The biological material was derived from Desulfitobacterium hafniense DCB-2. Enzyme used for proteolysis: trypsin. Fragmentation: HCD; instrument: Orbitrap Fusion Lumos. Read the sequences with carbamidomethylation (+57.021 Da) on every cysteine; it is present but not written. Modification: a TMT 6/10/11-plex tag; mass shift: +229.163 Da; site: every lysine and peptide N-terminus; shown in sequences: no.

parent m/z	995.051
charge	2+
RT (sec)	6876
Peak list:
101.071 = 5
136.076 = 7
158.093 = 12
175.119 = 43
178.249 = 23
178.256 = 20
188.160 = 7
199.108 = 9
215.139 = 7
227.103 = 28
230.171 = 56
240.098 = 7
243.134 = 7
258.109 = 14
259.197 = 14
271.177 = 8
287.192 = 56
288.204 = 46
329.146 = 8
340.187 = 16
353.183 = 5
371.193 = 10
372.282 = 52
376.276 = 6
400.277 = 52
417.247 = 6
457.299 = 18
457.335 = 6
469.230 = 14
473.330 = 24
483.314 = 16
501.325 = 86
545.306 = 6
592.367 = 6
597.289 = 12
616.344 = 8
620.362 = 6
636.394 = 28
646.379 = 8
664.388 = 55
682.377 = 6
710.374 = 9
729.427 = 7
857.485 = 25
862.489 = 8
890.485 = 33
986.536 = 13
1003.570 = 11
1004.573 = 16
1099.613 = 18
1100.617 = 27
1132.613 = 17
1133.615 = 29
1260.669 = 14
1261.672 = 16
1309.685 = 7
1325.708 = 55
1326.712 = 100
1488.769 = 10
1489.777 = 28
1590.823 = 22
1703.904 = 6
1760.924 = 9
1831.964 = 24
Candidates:
1. GLTYPELEQLAQEIR, 0.99
Elemental formula: C86[13C]4H146N21[15N]O28 | Intensity explained: 72% | Bond coverage: 13 of 14 | Protein's organism: Desulfitobacterium hafniense | Precursor neutral mass: 1988.087 Da
Peak assignments: 101.071: imm(Q); 136.076: imm(Y); 158.093: y1-NH3; 175.119: y1; 199.108: int. PE-CO; 215.139: int. LT; 227.103: int. PE; 230.171: intact tag; 240.098: int. EQ-H2O; 243.134: int. EL; 258.109: int. EQ; 259.197: a1; 271.177: y2-NH3; 287.192: b1; 288.204: y2; 329.146: int. AQE; 340.187: int. PEL; 353.183: int. LEQ-H2O; 371.193: int. LEQ; 372.282: a2; 400.277: b2; 417.247: y3; 469.230: int. PELE; 473.330: a3; 483.314: b3-H2O; 501.325: b3; 545.306: y4; 597.289: int. PELEQ; 616.344: y5; 636.394: a4; 646.379: b4-H2O; 664.388: b4; 710.374: int. PELEQL; 729.427: y6; 857.485: y7; 862.489: a6; 890.485: b6; 986.536: y8; 1003.570: b7; 1099.613: y9; 1132.613: b8; 1260.669: b9; 1261.672: b9 M+1; 1325.708: y11; 1488.769: y12